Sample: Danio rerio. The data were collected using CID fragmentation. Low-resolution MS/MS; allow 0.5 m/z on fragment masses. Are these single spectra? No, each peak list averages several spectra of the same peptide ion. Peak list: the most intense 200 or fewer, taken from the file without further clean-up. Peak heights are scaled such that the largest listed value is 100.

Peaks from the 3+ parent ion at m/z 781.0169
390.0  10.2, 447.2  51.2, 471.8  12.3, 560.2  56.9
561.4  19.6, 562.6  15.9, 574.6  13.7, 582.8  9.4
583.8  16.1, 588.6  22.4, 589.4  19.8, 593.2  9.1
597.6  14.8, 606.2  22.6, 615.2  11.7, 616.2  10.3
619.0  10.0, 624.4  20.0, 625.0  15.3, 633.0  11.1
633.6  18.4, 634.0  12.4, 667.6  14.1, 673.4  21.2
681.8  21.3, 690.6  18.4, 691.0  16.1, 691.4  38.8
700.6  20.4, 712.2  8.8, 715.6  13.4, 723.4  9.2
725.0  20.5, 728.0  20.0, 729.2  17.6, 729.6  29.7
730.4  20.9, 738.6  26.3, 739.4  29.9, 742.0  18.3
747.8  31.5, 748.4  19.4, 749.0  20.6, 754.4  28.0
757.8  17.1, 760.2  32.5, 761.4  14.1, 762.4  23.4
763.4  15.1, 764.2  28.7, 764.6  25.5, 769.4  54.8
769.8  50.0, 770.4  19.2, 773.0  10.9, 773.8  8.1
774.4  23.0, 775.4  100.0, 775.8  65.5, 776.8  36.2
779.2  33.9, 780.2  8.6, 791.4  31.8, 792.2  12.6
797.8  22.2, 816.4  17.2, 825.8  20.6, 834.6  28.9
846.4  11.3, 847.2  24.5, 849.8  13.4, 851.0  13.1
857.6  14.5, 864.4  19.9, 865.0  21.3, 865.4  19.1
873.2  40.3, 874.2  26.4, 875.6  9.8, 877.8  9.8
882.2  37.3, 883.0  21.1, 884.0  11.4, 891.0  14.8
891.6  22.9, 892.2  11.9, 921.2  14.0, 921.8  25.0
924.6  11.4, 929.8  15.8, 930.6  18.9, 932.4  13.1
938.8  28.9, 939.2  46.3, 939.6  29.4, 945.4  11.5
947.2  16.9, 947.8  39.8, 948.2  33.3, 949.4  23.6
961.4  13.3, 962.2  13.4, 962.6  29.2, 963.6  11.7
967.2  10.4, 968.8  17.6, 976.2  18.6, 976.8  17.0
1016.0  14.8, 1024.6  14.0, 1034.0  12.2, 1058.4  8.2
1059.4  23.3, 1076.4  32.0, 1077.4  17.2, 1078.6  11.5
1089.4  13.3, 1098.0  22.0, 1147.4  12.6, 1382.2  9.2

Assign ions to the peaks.
y5 560.2 | y4 447.2 | b20^2+ 947.8 | y7 760.2 | y10 1076.4 | b17^2+ 791.4 | b16^2+ 747.8 | y8 847.2 | b23^2+ 1098.0 | y6 673.4 | y10 isotope 1077.4 | b9 816.4 | y9 961.4 | y11 1147.4 | y3 390.0

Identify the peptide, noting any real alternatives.
ATHSAGGFSM[Oxidation]SGSADNSSIIGNEK, 99%

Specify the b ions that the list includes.
b9, b16, b17, b20 and b23.

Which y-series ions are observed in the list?
y3, y4, y5, y6, y7, y8, y9, y10 and y11.

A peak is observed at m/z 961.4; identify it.
The signal at m/z 961.4 is annotated y9: the last 9 residues (NSSIIGNEK), charge 1+.